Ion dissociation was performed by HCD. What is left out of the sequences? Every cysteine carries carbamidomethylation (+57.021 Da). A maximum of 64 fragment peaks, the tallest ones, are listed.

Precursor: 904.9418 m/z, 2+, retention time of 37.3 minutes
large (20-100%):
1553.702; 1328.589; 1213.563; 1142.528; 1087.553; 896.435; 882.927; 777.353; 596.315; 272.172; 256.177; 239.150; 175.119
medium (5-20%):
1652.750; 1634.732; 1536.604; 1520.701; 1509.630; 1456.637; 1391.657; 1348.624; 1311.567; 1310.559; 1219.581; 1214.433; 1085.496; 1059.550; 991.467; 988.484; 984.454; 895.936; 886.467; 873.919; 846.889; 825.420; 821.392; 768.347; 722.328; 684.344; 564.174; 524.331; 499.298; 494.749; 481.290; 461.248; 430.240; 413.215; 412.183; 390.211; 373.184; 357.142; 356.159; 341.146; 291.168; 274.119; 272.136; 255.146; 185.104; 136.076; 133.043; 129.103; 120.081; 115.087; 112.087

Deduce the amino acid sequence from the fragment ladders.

The neutral mass of the precursor (m/z 904.9418, 2+) is 1807.869 Da.

Start at 19.018 (water plus a proton) and follow the y series from the C-terminus:
y1 175.119: +156.101 = R
y3 390.211: +215.092 = a gap (could be N + T, or Q + S, in either order)
y4 461.248: +71.037 = A
y6 722.328: +261.080 = a gap (could be C(+57.02) + T, or M(+15.99) + N, in either order)
y7 821.392: +99.064 = V
y8 984.454: +163.062 = Y
y9 1085.496: +101.042 = T
y10 1142.528: +57.032 = G
y11 1213.563: +71.035 = A
y12 1328.589: +115.026 = D
y13 1456.637: +128.048 = Q
y14 1553.702: +97.065 = P
Intact peptide (MH+) less the final y ion: 255.17 = a gap (could be R + V, in either order)

b series | from N-terminus | start H+ (1.007):
b2 256.177: +255.170 = a gap (could be R + V, in either order)
b4 481.290: +225.113 = a gap (could be P + Q, in either order)
b5 596.315: +115.025 = D
b? 825.420: +229.105 = a gap (could be Q + T, in either order)
b? 988.484: +163.064 = Y
b? 1087.553: +99.069 = V
b? 1348.624: +261.071 = a gap (could be C(+57.02) + T, or M(+15.99) + N, in either order)
b? 1520.701: +172.077 = a gap (could be A + T, in either order)
Between the last b ion and the whole peptide (MH+ - H2O): 270.16 = a gap, left open

Between the cleavages of b 1520.701 and y 390.211, by the precursor mass: 101.03 = T
Between the cleavages of b 1520.701 and y 175.119, by the precursor mass: 114.06 = N

Reading, N- to C-terminus: <255.170>PQDAGTYV<261.071>ATNR (unresolved stretches are given as masses).

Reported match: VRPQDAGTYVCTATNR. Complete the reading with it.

VR accounts for the 255.170 gap (calc. 255.170).
C(cam)T accounts for the 261.071 gap (calc. 261.078).
Peptide mass: 1807.864 Da (calculated).

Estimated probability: 99%
Ions assigned:
m/z 112.087: R-NH3 immonium
m/z 133.043: C(cam) immonium
m/z 136.076: Y immonium
m/z 175.119: y1
m/z 239.150: b2-NH3
m/z 256.177: b2
m/z 272.136: y2-NH3
m/z 341.146: int(PQD)
m/z 373.184: y3-NH3
m/z 390.211: y3
m/z 412.183: int(PQDA)
m/z 413.215: b8^2
m/z 461.248: y4
m/z 481.290: b4
m/z 494.749: b9^2
m/z 596.315: b5
m/z 722.328: y6
m/z 768.347: y14-H2O^2
m/z 777.353: y14^2
m/z 821.392: y7
m/z 825.420: b8
m/z 846.889: y15-NH3^2
m/z 895.936: parent-H2O^2
m/z 896.435: parent-NH3^2
m/z 984.454: y8
m/z 988.484: b9
m/z 1085.496: y9
m/z 1087.553: b10
m/z 1142.528: y10
m/z 1213.563: y11
m/z 1310.559: y12-H2O
m/z 1311.567: y12-NH3
m/z 1328.589: y12
m/z 1348.624: b12
m/z 1456.637: y13
m/z 1520.701: b14
m/z 1553.702: y14